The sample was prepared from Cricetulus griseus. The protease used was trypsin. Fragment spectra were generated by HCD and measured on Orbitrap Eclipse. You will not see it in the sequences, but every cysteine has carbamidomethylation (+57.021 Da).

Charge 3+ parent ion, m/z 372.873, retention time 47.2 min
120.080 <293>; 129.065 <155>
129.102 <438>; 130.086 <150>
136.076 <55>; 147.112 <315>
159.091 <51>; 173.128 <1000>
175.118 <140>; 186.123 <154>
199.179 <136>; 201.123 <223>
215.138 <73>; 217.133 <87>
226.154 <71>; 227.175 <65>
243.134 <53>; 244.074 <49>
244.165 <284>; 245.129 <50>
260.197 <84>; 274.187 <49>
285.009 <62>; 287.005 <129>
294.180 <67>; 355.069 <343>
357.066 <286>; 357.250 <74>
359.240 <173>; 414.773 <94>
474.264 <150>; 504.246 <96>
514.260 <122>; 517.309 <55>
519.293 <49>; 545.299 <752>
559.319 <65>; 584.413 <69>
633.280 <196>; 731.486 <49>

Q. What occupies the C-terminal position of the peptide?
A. K (lysine).

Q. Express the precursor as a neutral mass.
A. Subtract 1.00728 from the m/z and multiply the result by 3: 1115.597 Da.

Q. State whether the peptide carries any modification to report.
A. Yes, list oxidation on M8.

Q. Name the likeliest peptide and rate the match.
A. GKGGVDVM[Oxidation]LPK (prob. 0.99)

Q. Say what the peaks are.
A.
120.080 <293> [?]; 129.065 <155> [?]
129.102 <438> [y1-H2O]; 130.086 <150> [y1-NH3]
136.076 <55> [?]; 147.112 <315> [y1]
159.091 <51> [?]; 173.128 <1000> [?]
175.118 <140> [?]; 186.123 <154> [b2]
199.179 <136> [?]; 201.123 <223> [?]
215.138 <73> [?]; 217.133 <87> [?]
226.154 <71> [y2-H2O]; 227.175 <65> [?]
243.134 <53> [?]; 244.074 <49> [?]
244.165 <284> [y2]; 245.129 <50> [?]
260.197 <84> [?]; 274.187 <49> [?]
285.009 <62> [?]; 287.005 <129> [?]
294.180 <67> [?]; 355.069 <343> [?]
357.066 <286> [?]; 357.250 <74> [y3]
359.240 <173> [?]; 414.773 <94> [?]
474.264 <150> [?]; 504.246 <96> [?]
514.260 <122> [b6]; 517.309 <55> [?]
519.293 <49> [?]; 545.299 <752> [?]
559.319 <65> [?]; 584.413 <69> [?]
633.280 <196> [?]; 731.486 <49> [?]

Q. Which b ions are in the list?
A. b2 and b6.

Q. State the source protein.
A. Neuroblast differentiation-associated protein AHNAK isoform X20 (Ahnak, A0A9J7GVT0), residues 585 to 595; the same sequence is also encoded elsewhere (other genes: 1).

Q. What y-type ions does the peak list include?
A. y1, y2 and y3.

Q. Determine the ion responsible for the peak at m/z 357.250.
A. The ion y3 accounts for m/z 357.250: the last 3 residues (LPK), charge 1+.